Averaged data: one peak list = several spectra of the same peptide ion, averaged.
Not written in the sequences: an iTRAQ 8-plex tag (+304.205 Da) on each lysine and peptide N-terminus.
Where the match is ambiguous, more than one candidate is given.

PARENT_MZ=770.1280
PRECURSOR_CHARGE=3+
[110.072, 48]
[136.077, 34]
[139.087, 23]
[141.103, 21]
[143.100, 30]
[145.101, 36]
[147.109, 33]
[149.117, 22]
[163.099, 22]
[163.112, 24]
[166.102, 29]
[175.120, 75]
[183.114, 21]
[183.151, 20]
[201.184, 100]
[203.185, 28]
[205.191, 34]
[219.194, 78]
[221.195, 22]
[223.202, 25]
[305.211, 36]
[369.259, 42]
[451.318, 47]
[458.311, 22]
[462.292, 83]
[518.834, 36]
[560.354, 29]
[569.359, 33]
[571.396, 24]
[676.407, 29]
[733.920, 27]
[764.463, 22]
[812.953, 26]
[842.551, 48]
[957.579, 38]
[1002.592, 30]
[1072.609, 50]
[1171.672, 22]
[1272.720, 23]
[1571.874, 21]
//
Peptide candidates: {"KGELTVDDSAIIGIIR": "99%"}
PTMs: only the fixed ones
Formula: C88[13C]14H178N26[15N]2O31
Calculated monoisotopic mass: 2307.3623 Da
Species: Escherichia coli
Explained peaks:
  175.120 y1
  305.211 intact tag
  369.259 b1^2+
  458.311 y4
  462.292 b3^2+
  518.834 b4^2+
  560.354 b5-H2O^2+
  569.359 b5^2+
  571.396 y5
  676.407 b7^2+
  733.920 b8^2+
  764.463 p-NH3^3+
  812.953 b10^2+
  842.551 y8
  957.579 y9
  1002.592 b14-NH3^2+
  1072.609 y10
  1171.672 y11
  1272.720 y12
  1571.874 y15

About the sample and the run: Species of origin: Escherichia coli. For these spectra the fragmentation method was HCD.